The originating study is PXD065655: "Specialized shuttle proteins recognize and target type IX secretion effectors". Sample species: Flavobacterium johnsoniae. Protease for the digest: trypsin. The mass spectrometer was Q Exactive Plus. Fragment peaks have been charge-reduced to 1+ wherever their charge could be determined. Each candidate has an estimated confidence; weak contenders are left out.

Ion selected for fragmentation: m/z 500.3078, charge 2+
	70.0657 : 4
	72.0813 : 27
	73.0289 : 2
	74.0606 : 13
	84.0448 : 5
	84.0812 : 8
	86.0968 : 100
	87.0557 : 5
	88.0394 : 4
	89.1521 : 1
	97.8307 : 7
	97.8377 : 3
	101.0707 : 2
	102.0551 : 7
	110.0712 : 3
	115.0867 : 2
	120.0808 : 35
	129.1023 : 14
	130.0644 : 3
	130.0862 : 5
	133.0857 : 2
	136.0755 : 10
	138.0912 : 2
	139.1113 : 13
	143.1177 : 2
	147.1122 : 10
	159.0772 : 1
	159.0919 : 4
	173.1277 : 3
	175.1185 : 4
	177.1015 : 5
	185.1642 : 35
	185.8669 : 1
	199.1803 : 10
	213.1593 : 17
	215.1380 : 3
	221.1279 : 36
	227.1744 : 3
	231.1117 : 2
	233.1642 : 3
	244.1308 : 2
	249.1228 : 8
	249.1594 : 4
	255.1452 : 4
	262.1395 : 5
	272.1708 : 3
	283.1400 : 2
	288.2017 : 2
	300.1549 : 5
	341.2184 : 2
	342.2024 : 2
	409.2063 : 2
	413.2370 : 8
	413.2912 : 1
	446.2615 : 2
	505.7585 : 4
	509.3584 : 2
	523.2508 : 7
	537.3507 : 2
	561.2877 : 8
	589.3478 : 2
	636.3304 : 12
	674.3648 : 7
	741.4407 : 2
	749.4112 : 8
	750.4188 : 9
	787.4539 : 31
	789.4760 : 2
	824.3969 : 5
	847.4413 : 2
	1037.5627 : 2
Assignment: VIIIDALS[Formyl]K [90%]
Modifications: formylation on S8 | Molecular formula: C46H82N10O14 | Calculated mass: 998.6012 Da | Precursor mass error: -0.2 ppm | Protein: prolyl oligopeptidase (SAMN05444388_101632, A0A1M5GZK3) | Taxon: Flavobacterium johnsoniae | Observed mass: 998.601 Da | Order not fixed by the main ion series: V1-I2, A6-L7
Interpreted peaks: {"147.1122": "y1", "262.1395": "y2", "446.2615": "y4", "561.2877": "y5", "674.3648": "y6", "787.4539": "y7", "213.1593": "b2", "129.1023": "y1-18", "130.0862": "y1-17", "244.1308": "y2-18", "185.1642": "a2", "199.1803": "int(II-28)", "227.1744": "int(II)", "300.1549": "int(IDA)", "342.2024": "int(IID)", "413.2370": "int(IIDA)", "72.0813": "imm V", "84.0812": "imm K-17", "86.0968": "imm L/I", "88.0394": "imm D"}